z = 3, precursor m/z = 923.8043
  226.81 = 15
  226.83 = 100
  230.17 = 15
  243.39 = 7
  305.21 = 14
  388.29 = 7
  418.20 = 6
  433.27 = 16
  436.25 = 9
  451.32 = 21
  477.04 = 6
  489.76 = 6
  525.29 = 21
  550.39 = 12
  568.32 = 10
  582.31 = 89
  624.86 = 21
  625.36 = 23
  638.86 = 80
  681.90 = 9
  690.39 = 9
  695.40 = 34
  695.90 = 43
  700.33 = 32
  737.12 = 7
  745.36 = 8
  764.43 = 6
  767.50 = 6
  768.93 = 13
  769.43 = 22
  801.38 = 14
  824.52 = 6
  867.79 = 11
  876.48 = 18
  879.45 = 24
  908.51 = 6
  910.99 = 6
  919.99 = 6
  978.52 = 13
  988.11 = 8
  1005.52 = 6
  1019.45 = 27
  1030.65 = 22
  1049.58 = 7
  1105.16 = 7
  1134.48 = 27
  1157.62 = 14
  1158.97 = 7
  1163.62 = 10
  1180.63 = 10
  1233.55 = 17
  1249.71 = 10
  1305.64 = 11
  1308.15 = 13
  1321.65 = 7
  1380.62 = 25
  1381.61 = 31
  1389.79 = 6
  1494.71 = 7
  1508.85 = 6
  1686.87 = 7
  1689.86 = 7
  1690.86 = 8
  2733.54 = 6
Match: [TMTpro]-RAGNFAQNLIFVDSMTPANQDR
Assignment confidence: 0.90
Monoisotopic mass: 2768.3989 Da | Explained intensity: 46% | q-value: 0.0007 | Order taken from the database: R1-Q7, S14-M15, P17-N19, Q20-R22
Fragment ions: 305.21 [cleaved tag] | 418.20 [y3] | 525.29 [b7^2+] | 582.31 [b8^2+] | 638.86 [b9^2+] | 695.40 [b10^2+] | 695.90 [b10^2+ isotope] | 700.33 [y6] | 768.93 [b11^2+] | 769.43 [b11^2+ isotope] | 801.38 [y7] | 910.99 [b14-NH3^2+] | 1019.45 [y9] | 1049.58 [b7] | 1134.48 [y10] | 1163.62 [b8] | 1233.55 [y11] | 1380.62 [y12] | 1389.79 [b10]

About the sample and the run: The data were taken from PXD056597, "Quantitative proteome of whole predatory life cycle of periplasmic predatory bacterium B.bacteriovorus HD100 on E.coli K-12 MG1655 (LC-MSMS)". The sample under study is from Bdellovibrio bacteriovorus HD100. Recorded for this sample: strain: HD100 and K-12 MG1655; material: cell pellet; genotype: wild type; medium: Ca/HEPES buffer. Proteins were cut into peptides with trypsin. Tandem mass spectra were obtained on Orbitrap Fusion Lumos.